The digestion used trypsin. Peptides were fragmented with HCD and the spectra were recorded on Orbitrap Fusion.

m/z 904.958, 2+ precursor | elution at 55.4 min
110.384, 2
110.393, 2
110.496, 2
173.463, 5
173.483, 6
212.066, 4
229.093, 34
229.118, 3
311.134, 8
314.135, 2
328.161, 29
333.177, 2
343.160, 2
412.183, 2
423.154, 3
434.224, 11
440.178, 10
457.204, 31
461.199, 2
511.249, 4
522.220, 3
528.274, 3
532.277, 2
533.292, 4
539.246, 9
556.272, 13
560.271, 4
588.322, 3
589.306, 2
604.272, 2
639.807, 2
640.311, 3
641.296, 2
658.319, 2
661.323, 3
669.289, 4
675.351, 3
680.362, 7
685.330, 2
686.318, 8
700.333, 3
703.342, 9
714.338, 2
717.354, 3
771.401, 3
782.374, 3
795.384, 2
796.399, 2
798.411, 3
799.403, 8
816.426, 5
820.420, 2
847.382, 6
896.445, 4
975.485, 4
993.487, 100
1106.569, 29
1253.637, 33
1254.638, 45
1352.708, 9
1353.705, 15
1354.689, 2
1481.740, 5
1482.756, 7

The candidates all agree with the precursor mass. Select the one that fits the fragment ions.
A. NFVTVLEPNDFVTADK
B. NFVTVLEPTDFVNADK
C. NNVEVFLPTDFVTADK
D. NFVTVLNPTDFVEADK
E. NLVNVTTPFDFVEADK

Answer: C (NNVEVFLPTDFVTADK). Totals of matched b and y ions: 5 for A, 1 for B, 16 for C, 2 for D and 1 for E.

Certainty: 99%
Peak labels:
- 333.177: y(3)
- 434.224: y(4)
- 533.292: y(5)
- 680.362: y(6)
- 795.384: y(7)
- 993.487: y(9)
- 1106.569: y(10)
- 1253.637: y(11)
- 1352.708: y(12)
- 1481.740: y(13)
- 229.093: b(2)
- 328.161: b(3)
- 457.204: b(4)
- 556.272: b(5)
- 703.342: b(6)
- 816.426: b(7)
- 975.485: y(9)-18
- 212.066: b(2)-17
- 311.134: b(3)-17
- 440.178: b(4)-17
- 539.246: b(5)-17
- 685.330: b(6)-18
- 686.318: b(6)-17
- 798.411: b(7)-18
- 799.403: b(7)-17
- 528.274: a(5)
- 229.118: VE internal
- 314.135: PTD internal
- 343.160: NVE internal
- 461.199: PTDF internal
- 560.271: PTDFV internal
- 1254.638: y(11) isotope
- 1353.705: y(12) isotope
- 1482.756: y(13) isotope